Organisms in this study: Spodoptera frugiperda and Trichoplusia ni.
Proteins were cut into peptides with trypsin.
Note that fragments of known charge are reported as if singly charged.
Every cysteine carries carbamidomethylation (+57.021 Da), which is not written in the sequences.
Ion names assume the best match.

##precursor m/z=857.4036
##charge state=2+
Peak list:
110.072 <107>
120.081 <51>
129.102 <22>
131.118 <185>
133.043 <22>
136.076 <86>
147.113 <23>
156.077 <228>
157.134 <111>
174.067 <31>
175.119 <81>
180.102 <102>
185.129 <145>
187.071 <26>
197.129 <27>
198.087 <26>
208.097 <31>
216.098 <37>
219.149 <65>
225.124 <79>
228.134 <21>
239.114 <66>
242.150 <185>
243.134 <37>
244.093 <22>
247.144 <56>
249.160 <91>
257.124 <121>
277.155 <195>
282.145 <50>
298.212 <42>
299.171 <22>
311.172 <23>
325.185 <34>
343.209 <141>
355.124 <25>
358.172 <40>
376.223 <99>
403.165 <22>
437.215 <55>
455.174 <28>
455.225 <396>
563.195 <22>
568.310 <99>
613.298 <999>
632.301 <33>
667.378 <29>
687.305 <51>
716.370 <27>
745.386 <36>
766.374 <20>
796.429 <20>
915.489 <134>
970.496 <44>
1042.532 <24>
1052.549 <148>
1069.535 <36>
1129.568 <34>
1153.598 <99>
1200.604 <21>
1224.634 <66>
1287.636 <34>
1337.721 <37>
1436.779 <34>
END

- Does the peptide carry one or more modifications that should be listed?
  The answer is no.

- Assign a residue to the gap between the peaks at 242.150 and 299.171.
  Gap of 57.021 observed, consistent with residue mass 57.021 for glycine (G).

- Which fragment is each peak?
  110.072 = H immonium, 133.043 = C(cam) immonium, 156.077 = y1+, 225.124 = b2-NH3+, 239.114 = y2-H2O+, 242.150 = b2+, 244.093 = int. GGE, 257.124 = y2+, 282.145 = b3-NH3+, 299.171 = b3+, 358.172 = y3+, 403.165 = int. CLE, 437.215 = y4-H2O+, 455.225 = y4+, 563.195 = int. ECCL, 568.310 = y5+, 667.378 = y6+, 1069.535 = y9+

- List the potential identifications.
  LQGGECCLEVLPTTH - 0.99